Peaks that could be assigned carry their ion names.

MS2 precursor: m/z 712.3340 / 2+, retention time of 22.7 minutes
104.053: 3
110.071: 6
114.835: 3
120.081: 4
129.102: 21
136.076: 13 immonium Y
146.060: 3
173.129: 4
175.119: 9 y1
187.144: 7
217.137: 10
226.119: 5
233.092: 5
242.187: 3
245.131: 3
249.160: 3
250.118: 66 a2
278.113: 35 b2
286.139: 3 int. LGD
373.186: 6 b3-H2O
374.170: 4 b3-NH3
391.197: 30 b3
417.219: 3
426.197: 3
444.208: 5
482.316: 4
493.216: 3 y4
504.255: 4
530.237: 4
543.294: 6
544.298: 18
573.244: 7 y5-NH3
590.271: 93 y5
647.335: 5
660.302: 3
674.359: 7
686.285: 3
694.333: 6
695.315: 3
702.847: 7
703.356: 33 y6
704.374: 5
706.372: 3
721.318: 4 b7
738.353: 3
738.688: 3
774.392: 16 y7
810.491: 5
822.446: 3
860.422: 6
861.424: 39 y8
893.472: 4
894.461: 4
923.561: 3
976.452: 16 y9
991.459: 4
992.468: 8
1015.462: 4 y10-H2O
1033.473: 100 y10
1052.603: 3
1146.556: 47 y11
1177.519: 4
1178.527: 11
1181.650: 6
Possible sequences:
1. NYLGDSALPSGC[+71.0371]R, likely

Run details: Sample from Akkermansia muciniphila ATCC BAA-835. Proteins were subjected to digestion with trypsin. Which instrument and fragmentation? Orbitrap Exploris 480 and HCD.